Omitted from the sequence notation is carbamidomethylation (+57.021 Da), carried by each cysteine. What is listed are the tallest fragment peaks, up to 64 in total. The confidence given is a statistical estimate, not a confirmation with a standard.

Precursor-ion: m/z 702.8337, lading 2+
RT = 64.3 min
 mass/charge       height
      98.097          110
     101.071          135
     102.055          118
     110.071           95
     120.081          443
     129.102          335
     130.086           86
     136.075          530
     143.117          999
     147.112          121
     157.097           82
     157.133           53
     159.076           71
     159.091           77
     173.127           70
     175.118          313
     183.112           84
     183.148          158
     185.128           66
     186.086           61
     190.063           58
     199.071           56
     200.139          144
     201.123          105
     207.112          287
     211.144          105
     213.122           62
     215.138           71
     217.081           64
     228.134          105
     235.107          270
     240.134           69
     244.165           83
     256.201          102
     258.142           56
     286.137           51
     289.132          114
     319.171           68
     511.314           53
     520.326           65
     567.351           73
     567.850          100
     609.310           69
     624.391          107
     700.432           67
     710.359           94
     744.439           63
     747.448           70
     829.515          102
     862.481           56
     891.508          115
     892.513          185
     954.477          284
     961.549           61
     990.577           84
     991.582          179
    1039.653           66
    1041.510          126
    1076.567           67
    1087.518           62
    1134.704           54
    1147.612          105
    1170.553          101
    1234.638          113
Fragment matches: imm(E) 102.055, imm(F) 120.081, imm(Y) 136.075, imm(W) 159.091, y1 175.118, a2 207.112, b2 235.107, y4 609.310, y5 710.359, y7 954.477, y8 1041.510, y9 1170.553
Candidate peptides:
1) YAESPFTFTWR (0.99)
Modifications: none; Elemental formula: C68H89N15O18; Share of listed intensity explained: 32%; Backbone bonds with an ion: 6 of 10; From protein: Uncharacterized protein (PTTT1_LOCUS10477, A0A8J9X0A2); Protein positions: 167-177

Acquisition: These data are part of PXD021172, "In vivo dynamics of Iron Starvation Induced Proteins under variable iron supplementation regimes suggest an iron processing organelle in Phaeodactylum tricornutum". Source species: Phaeodactylum tricornutum. Conditions of this sample: material: cells. Proteins were proteolysed with trypsin. Spectra from Q Exactive Plus.